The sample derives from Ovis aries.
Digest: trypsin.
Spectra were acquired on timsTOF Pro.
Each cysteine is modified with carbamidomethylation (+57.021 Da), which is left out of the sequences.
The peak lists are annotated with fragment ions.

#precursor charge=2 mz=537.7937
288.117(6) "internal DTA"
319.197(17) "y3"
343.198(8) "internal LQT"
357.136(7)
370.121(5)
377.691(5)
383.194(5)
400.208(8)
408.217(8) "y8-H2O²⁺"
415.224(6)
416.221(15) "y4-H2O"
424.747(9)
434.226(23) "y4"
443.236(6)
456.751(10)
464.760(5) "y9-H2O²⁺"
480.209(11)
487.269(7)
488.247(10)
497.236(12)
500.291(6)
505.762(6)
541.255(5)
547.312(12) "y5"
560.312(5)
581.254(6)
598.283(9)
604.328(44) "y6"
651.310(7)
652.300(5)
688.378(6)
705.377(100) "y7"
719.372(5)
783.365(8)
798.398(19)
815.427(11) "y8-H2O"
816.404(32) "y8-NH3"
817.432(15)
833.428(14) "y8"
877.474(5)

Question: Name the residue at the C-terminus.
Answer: It is lysine (K).

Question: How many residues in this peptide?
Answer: Its length is 11 residues.

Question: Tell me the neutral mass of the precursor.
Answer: Subtract 1.00728 from the m/z and multiply the result by 2: 1073.573 Da.

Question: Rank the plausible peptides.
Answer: {"GALQTGIDTAK": "near certain, 99%"}

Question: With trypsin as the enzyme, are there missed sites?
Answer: No missed cleavages.

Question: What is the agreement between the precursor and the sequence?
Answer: Calculated m/z: 537.7931; error: +1.1 ppm.

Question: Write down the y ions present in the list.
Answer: y3, y4, y5, y6, y7 and y8.

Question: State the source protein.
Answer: Perilipin-4 (JEQ12_016458, A0A836AG26), residues 152 to 162.